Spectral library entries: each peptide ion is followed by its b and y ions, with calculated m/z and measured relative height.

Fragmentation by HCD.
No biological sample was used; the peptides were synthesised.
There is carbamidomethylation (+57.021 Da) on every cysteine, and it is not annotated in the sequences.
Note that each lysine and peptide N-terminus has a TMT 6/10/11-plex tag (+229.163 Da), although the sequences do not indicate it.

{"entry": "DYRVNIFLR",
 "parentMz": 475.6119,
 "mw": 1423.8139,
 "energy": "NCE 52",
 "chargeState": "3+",
 "peak_list": [[175.119, 95, "y1"], [288.203, 17, "y2"], [332.684, 21, "b3++"], [345.197, 100, "b1"], [382.219, 3, "b4++"], [435.271, 19, "y3"], [439.240, 27, "b5++"], [495.782, 2, "b6++"], [508.260, 19, "b2"], [540.819, 2, "y8++"], [548.355, 7, "y4"], [662.398, 10, "y5"], [761.467, 6, "y6"], [877.473, 2, "b5"]]}

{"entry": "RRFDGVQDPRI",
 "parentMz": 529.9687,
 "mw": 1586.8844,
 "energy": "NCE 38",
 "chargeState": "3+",
 "peak_list": [[271.690, 1, "b2++"], [385.256, 100, "y3"], [402.738, 24, "b4++"], [431.248, 2, "b5++"], [480.782, 3, "b6++"], [523.767, 1, "y9++"], [544.812, 11, "b7++"], [601.817, 4, "y10++"], [602.325, 100, "b8++"], [784.431, 2, "y7"]]}

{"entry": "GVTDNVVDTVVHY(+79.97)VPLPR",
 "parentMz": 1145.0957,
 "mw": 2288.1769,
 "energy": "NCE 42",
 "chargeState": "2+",
 "peak_list": [[175.119, 41, "y1"], [272.172, 77, "y2"], [287.192, 76, "b1"], [386.260, 45, "b2"], [482.309, 76, "y4"], [487.308, 18, "b3"], [581.377, 21, "y5"], [602.335, 100, "b4"], [716.378, 70, "b5"], [815.446, 40, "b6"], [824.407, 10, "y6"], [914.514, 18, "b7"], [961.466, 19, "y7"], [1029.541, 40, "b8"], [1060.534, 8, "y8"], [1130.589, 20, "b9"], [1260.650, 18, "y10"], [1328.726, 13, "b11"]]}

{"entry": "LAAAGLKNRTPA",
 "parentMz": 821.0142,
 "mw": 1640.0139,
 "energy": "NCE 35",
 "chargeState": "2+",
 "peak_list": [[187.108, 10, "y2"], [343.254, 100, "b1"], [414.291, 71, "b2"], [485.328, 47, "b3"], [542.368, 6, "b7++"], [556.366, 36, "b4"], [558.299, 12, "y5"], [578.854, 9, "y9++"], [599.390, 5, "b8++"], [613.387, 16, "b5"], [614.372, 8, "y10++"], [649.891, 12, "y11++"], [677.440, 62, "b9++"], [726.471, 6, "b6"], [727.964, 47, "b10++"], [776.490, 11, "b11++"], [915.557, 15, "y6"], [1085.663, 41, "y8"], [1156.700, 33, "y9"], [1197.772, 8, "b8"], [1227.737, 47, "y10"], [1298.774, 71, "y11"]]}

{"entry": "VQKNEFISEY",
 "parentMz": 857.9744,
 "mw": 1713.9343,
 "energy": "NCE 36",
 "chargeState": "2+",
 "peak_list": [[182.081, 5, "y1"], [329.239, 16, "b1"], [457.297, 11, "b2"], [529.324, 100, "b5++"], [602.858, 74, "b6++"], [659.400, 25, "b7++"], [702.916, 16, "b8++"], [767.438, 7, "b9++"], [814.555, 2, "b3"], [928.598, 4, "b4"], [1057.641, 7, "b5"], [1204.709, 6, "b6"], [1258.652, 2, "y8"], [1317.793, 1, "b7"], [1386.710, 2, "y9"]]}

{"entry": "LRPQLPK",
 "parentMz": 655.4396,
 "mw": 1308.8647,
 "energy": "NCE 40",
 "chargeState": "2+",
 "peak_list": [[343.254, 25, "b1"], [362.737, 2, "b4++"], [376.276, 17, "y1"], [406.266, 1, "y5++"], [419.279, 1, "b5++"], [467.805, 2, "b6++"], [473.328, 100, "y2"], [484.316, 6, "y6++"], [499.355, 44, "b2"], [586.413, 18, "y3"], [596.408, 4, "b3"], [714.471, 3, "y4"], [724.467, 12, "b4"], [811.524, 54, "y5"], [837.551, 12, "b5"], [934.604, 4, "b6"], [967.625, 3, "y6"]]}